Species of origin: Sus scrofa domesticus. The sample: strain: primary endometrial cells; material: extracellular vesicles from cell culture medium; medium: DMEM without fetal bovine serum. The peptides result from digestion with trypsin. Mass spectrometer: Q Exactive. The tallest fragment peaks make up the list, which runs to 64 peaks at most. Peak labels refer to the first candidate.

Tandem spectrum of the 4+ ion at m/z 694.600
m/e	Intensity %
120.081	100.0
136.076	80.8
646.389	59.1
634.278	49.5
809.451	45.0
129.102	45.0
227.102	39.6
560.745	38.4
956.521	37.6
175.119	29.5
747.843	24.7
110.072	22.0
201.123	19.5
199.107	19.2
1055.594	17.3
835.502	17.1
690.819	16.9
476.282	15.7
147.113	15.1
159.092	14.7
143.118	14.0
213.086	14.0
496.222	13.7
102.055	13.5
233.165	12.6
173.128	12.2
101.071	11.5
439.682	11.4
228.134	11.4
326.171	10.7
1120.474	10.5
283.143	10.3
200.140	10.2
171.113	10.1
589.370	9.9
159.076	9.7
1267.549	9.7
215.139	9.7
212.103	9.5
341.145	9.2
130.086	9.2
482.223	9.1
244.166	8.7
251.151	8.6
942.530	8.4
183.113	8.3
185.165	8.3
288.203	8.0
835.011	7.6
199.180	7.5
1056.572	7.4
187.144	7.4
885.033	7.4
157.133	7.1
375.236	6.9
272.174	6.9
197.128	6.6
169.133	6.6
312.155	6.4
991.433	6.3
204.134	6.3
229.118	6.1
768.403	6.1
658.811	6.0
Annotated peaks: imm(E) at 102.055 | imm(H) at 110.072 | imm(F) at 120.081 | imm(Y) at 136.076 | int(GL-CO) at 143.118 | int(GL) at 171.113 | int(SL-CO) at 173.128 | y1 at 175.119 | int(SL-H2O) at 183.113 | int(LT-CO) at 187.144 | int(LT-H2O) at 197.128 | int(PE-CO) at 199.107 | int(NI-CO) at 200.140 | int(SL) at 201.123 | int(NP) at 212.103 | int(LT) at 215.139 | int(PE) at 227.102 | int(NI) at 228.134 | int(EV) at 229.118 | b2 at 251.151 | y2 at 288.203 | int(PEV) at 326.171 | int(NPE) at 341.145 | y3 at 375.236 | b7++ at 439.682 | y4 at 476.282 | b8++ at 496.222 | b9++ at 560.745 | y5 at 589.370 | b10++ at 634.278 | y6 at 646.389 | b11++ at 690.819 | b12++ at 747.843 | y7 at 809.451 | y8 at 956.521 | b8 at 991.433 | y9 at 1055.594 | b9 at 1120.474 | b10 at 1267.549
Hits:
1. LHM(ox)DHNNIEFINPEVFYGLTSLR [0.90]
PTMs: oxidation on M3; Calculated monoisotopic mass: 2774.3486 Da; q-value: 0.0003; Precursor neutral mass: 2774.371 Da; Stretches of unproven order: L1-H2, M3-N7, P13-E14